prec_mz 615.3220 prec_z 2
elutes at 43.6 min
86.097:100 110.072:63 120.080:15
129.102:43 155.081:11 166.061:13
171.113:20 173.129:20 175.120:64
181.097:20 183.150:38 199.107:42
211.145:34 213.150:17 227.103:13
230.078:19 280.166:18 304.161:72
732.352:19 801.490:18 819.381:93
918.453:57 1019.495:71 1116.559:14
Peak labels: 175.120 is y1+, 304.161 is y2+, 732.352 is y6+, 819.381 is y7+, 918.453 is y8+, 1019.495 is y9+, 1116.559 is y10+, 211.145 is b2+, 183.150 is a2+, 171.113 is internal PT-CO, 181.097 is internal PT-H2O, 199.107 is internal PT, 86.097 is Imm-L/I
Possible peptides:
  IPTVSAELDER 99%
Monoisotopic mass: 1228.6299 Da; Mass error: -0.4 ppm; Cleavages seen: 7 of 10; Residues whose order the peaks leave open: A6-D9

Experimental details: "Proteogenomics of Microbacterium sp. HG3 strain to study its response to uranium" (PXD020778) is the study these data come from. Source species: Microbacterium sp. Conditions of this sample: strain: HG3. Digestion enzyme: trypsin. The mass spectrometer was Q Exactive HF.